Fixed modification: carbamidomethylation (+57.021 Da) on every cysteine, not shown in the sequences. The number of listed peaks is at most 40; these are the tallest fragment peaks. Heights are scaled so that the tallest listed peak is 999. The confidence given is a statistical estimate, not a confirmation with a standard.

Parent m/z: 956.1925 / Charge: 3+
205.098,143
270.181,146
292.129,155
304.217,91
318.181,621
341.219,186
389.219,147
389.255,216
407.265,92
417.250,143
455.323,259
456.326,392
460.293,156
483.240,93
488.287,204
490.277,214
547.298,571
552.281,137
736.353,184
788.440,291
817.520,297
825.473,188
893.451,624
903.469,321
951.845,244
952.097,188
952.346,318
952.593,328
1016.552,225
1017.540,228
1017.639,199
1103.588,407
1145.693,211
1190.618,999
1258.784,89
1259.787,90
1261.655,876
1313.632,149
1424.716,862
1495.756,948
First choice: IDTDKYPAIATQYQIQSLPTLVLFK
Estimated confidence: 0.90
Alternative assignments: none in contention
Monoisotopic mass: 2865.5528 Da; Explained intensity: 13%; Backbone bonds with an ion: 7 of 24; Organism: Synechocystis sp.; Residues whose order the peaks leave open: I1-Y6, P7-I9, A10-Q14, S17-L18, P19-V22, L23-K25
Labelled peaks:
  389.255 y3-H2O
  407.265 y3
  736.353 b6
  817.520 y7
  1017.540 b9
  1017.639 y9
  1145.693 y10
  1258.784 y11
  1259.787 y11 13C
Further peaks fit a co-eluting peptide: FGLVAYASSLDQIGPFAR [z=2] - b2 205.098, b3 318.181, b4 417.250, b5 488.287, y4 490.277, y5 547.298, y7 788.440, y8 903.469, y9 1016.552, y10 1103.588, y11 1190.618, y12 1261.655, y13 1424.716, y14 1495.756

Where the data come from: This sample is of Synechocystis sp. PCC 6803 substr. GT-I origin. Sample details: strain: PCC 6803 substrain GT-I; material: cells; medium: BG-11; setting: turbidostat photobioreactor, artificial day-night light regime, 7% CO2. Enzymatic digestion was performed using trypsin. Instrument: Q Exactive HF; fragmentation: HCD.